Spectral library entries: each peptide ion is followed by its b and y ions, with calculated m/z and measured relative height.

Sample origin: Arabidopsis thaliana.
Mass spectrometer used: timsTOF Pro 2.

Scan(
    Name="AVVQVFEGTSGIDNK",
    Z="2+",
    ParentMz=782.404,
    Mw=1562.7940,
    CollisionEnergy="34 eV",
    data=[(270.181, 62, "b3"), (376.183, 70, "y3"), (398.240, 78, "b4"), (497.308, 62, "b5"), (546.288, 73, "y5"), (633.320, 26, "y6"), (644.377, 29, "b6"), (773.419, 46, "b7"), (791.389, 100, "y8"), (920.432, 48, "y9"), (1067.500, 68, "y10"), (1075.542, 9, "b11"), (1166.569, 64, "y11"), (1294.627, 60, "y12")]
)

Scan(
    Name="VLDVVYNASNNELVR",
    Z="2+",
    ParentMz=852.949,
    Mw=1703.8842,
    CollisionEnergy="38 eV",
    data=[(213.160, 52, "b2"), (328.187, 100, "b3"), (387.271, 70, "y3"), (427.255, 66, "b4"), (516.314, 37, "y4"), (526.324, 72, "b5"), (630.357, 83, "y5"), (689.387, 53, "b6"), (744.400, 42, "y6"), (803.430, 54, "b7"), (831.432, 51, "y7"), (874.467, 59, "b8"), (902.469, 60, "y8"), (1016.512, 56, "y9"), (1179.575, 63, "y10"), (1278.644, 55, "y11"), (1318.627, 25, "b12")]
)

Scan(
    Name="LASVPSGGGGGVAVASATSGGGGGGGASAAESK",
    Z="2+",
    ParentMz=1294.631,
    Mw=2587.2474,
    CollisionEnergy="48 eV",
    data=[(468.282, 92, "b5"), (505.262, 100, "y5"), (592.294, 65, "y6"), (669.357, 50, "b8"), (777.374, 33, "y9"), (1005.460, 16, "y13"), (1109.595, 38, "b14"), (1479.667, 46, "y19")]
)

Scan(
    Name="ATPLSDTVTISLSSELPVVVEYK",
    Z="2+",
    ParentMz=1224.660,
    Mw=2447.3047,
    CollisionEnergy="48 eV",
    data=[(310.176, 72, "y2"), (383.229, 100, "b4"), (439.219, 68, "y3"), (538.287, 58, "y4"), (585.288, 35, "b6"), (637.356, 53, "y5"), (686.336, 34, "b7"), (785.404, 68, "b8"), (833.477, 77, "y7"), (886.452, 52, "b9"), (946.561, 15, "y8"), (999.536, 59, "b10"), (1075.603, 42, "y9"), (1086.568, 95, "b11"), (1162.635, 82, "y10"), (1199.652, 33, "b12"), (1249.667, 38, "y11"), (1286.684, 46, "b13"), (1362.751, 41, "y12"), (1449.784, 36, "y13"), (1562.868, 25, "y14"), (1663.915, 70, "y15")]
)

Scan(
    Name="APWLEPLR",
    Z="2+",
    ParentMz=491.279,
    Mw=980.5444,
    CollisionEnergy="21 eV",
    data=[(288.203, 92, "y2"), (355.176, 92, "b3"), (385.256, 92, "y3"), (468.261, 71, "b4"), (514.298, 100, "y4"), (627.382, 71, "y5"), (694.356, 57, "b6"), (813.462, 100, "y6"), (910.515, 38, "y7")]
)

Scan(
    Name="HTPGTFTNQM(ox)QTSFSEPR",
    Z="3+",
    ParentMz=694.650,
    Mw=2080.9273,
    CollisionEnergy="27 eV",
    data=[(272.172, 65, "y2"), (371.680, 84, "b7++"), (401.214, 81, "y3"), (488.246, 65, "y4"), (494.236, 50, "b5"), (566.248, 100, "b10++"), (630.277, 68, "b11++"), (635.315, 65, "y5"), (641.304, 51, "b6"), (670.799, 41, "y11++"), (721.322, 98, "y12++"), (722.347, 28, "y6"), (742.352, 74, "b7"), (823.394, 72, "y7"), (856.395, 38, "b8"), (922.418, 23, "y16++"), (951.453, 30, "y8"), (984.453, 28, "b9"), (1098.488, 6, "y9"), (1131.489, 34, "b10")]
)

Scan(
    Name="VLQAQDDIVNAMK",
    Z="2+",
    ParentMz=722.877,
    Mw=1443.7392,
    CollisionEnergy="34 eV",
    data=[(349.190, 100, "y3"), (412.255, 35, "b4"), (463.233, 61, "y4"), (675.386, 68, "y6"), (790.413, 47, "y7"), (905.440, 37, "y8"), (982.520, 34, "b9"), (1033.498, 33, "y9"), (1104.535, 61, "y10"), (1232.594, 35, "y11")]
)

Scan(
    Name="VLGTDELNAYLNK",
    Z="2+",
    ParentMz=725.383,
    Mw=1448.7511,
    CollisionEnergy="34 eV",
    data=[(374.240, 92, "y3"), (537.303, 94, "y4"), (608.340, 100, "y5"), (722.383, 77, "y6"), (835.467, 79, "y7"), (1079.537, 71, "y9"), (1237.606, 53, "y11"), (1350.690, 21, "y12")]
)

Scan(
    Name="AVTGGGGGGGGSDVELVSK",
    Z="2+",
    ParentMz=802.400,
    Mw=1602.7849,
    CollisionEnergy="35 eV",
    data=[(234.145, 65, "y2"), (329.182, 45, "b4"), (333.213, 74, "y3"), (386.203, 61, "b5"), (443.225, 86, "b6"), (446.297, 85, "y4"), (575.340, 58, "y5"), (614.289, 51, "b9"), (671.311, 35, "b10"), (674.408, 65, "y6"), (728.332, 51, "b11"), (789.435, 86, "y7"), (815.364, 54, "b12"), (876.467, 23, "y8"), (930.391, 23, "b13"), (933.489, 100, "y9"), (990.510, 22, "y10"), (1029.460, 60, "b14"), (1047.532, 18, "y11"), (1104.553, 51, "y12"), (1158.502, 60, "b15"), (1161.575, 31, "y13"), (1218.596, 61, "y14"), (1275.618, 28, "y15"), (1332.639, 24, "y16")]
)

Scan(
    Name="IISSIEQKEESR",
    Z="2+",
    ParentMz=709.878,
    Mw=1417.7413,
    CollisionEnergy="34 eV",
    data=[(262.151, 97, "y2"), (314.207, 72, "b3"), (391.194, 100, "y3"), (401.239, 85, "b4"), (520.236, 70, "y4"), (643.366, 60, "b6"), (648.331, 81, "y5"), (776.390, 78, "y6"), (905.432, 74, "y7"), (1018.516, 63, "y8"), (1105.548, 46, "y9"), (1157.605, 60, "b10"), (1192.580, 45, "y10")]
)

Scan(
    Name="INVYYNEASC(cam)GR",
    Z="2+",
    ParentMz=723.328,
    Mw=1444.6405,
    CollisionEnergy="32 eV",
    data=[(228.134, 88, "b2"), (327.203, 41, "b3"), (479.203, 81, "y4"), (490.266, 94, "b4"), (550.240, 82, "y5"), (653.329, 55, "b5"), (679.283, 75, "y6"), (767.372, 100, "b6"), (793.326, 93, "y7"), (896.415, 82, "b7"), (956.389, 87, "y8"), (967.452, 45, "b8"), (1119.452, 80, "y9"), (1218.521, 59, "y10")]
)

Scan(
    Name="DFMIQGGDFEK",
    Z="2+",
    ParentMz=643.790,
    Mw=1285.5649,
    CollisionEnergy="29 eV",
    data=[(263.103, 100, "b2"), (276.155, 62, "y2"), (394.143, 90, "b3"), (507.227, 50, "b4"), (652.294, 45, "y6"), (780.352, 16, "y7"), (893.436, 27, "y8")]
)

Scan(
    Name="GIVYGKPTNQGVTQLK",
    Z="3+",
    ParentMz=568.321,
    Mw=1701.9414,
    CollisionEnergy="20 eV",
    data=[(270.181, 31, "b3"), (489.303, 19, "y4"), (529.785, 58, "b10++"), (543.301, 30, "y10++"), (588.372, 35, "y5"), (607.349, 26, "y11++"), (635.859, 72, "y12++"), (645.393, 32, "y6"), (717.391, 79, "y13++"), (766.925, 100, "y14++"), (930.504, 21, "b9"), (988.542, 30, "y9"), (1085.595, 16, "y10")]
)